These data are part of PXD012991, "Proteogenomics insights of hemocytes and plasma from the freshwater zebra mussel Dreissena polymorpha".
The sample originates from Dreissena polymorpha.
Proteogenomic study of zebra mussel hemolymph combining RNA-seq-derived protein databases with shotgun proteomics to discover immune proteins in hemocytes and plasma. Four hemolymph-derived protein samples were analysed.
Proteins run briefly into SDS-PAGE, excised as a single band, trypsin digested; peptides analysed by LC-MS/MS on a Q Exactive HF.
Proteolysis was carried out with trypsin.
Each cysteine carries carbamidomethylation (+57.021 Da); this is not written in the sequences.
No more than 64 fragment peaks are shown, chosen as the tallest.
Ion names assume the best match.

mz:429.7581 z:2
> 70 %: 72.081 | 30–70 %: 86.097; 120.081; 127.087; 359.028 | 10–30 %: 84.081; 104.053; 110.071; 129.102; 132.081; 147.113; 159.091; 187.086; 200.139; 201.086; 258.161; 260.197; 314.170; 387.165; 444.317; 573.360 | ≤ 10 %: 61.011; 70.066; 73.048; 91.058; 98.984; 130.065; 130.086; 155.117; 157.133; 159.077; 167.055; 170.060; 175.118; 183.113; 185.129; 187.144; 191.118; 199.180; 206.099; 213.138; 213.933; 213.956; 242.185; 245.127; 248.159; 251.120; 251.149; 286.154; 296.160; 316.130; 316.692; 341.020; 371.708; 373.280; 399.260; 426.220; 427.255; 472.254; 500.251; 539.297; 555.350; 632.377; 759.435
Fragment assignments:
147.113: y1+ +K
260.197: y2+ +I
373.280: y3+ +L
444.317: y4+ +A
573.360: y5+ +E
759.435: y6+ +W
286.154: b2+ +VW
129.102: y1-H2O+
130.086: y1-NH3+
242.185: y2-H2O+
555.350: y5-H2O+
371.708: y6-NH3++
258.161: a2+
157.133: internal AL-CO
185.129: internal AL
201.086: internal EA
296.160: internal EAL-H2O
314.170: internal EAL
316.130: internal WE
387.165: internal WEA
427.255: internal EALI
500.251: internal WEAL
72.081: imm V
84.081: imm K-NH3
86.097: imm L/I
159.091: imm W
Candidates:
* VWEALIK (99%)
PTMs: none | Elemental formula: C42H67N9O10 | Calculated monoisotopic mass: 857.5011 Da | Error: +0.6 ppm | Explained intensity: 55% | Bond coverage: 6 of 6 | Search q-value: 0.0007 | Source protein: TROVE domain-containing protein (DPMN_110371, A0A9D4KCI8) | Protein positions: 309-315 | Protein's organism: Dreissena polymorpha | Residues the ladder does not order: none